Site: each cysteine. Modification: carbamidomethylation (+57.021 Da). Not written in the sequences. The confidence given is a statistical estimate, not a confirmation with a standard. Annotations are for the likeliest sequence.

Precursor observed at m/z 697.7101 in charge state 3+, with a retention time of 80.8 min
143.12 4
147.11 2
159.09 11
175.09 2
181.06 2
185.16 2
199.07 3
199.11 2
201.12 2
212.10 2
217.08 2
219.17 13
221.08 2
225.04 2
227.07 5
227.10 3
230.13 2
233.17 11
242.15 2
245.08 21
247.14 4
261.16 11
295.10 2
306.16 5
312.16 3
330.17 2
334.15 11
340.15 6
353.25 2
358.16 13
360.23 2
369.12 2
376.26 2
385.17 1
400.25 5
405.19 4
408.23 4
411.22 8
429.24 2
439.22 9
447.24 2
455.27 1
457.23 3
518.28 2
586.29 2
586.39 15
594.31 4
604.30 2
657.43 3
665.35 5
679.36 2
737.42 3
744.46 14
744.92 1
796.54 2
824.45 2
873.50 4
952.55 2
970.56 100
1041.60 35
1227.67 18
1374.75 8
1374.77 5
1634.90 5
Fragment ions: 147.11 y1 +K; 376.26 y3 +K(me)S; 586.39 y5 +PL; 657.43 y6 +A; 744.46 y7 +S; 873.50 y8 +E; 970.56 y9 +P; 1041.60 y10 +A; 1227.67 y11 +W; 1374.75 y12 +F; 1634.90 y14 +FI; 245.08 b2 +ED; 358.16 b3 +L; 457.23 b4 +V; 604.30 b5 +F; 952.55 y9-H2O; 679.36 y12-NH3^2; 227.07 b2-H2O; 340.15 b3-H2O; 439.22 b4-H2O; 586.29 b5-H2O; 217.08 a2; 330.17 a3; 199.11 internal PE-CO; 227.10 internal PE; 233.17 internal FI-CO; 247.14 internal VF; 261.16 internal FI; 306.16 internal FW-CO; 334.15 internal FW; 353.25 internal PLK(me); 360.23 internal LVF; 385.17 internal APES; 405.19 internal FWA; 408.23 internal FIF; 447.24 internal IFW; 518.28 internal IFWA; 594.31 internal FIFW; 159.09 imm(W)
Potential peptides:
#1 EDLVFIFWAPESAPLK(me)SK: more likely than not
#2 EDLVFIFWAPESAPLKSK(me): less likely
These differ only in where the modification sits.
Neutral mass: 2090.108 Da

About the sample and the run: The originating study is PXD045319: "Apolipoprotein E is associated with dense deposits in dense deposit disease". The sample derives from Homo sapiens. Sample details: material: laser-microdissected glomeruli (FFPE kidney biopsy); clinical group: C3 glomerulonephritis. The digest was prepared with trypsin.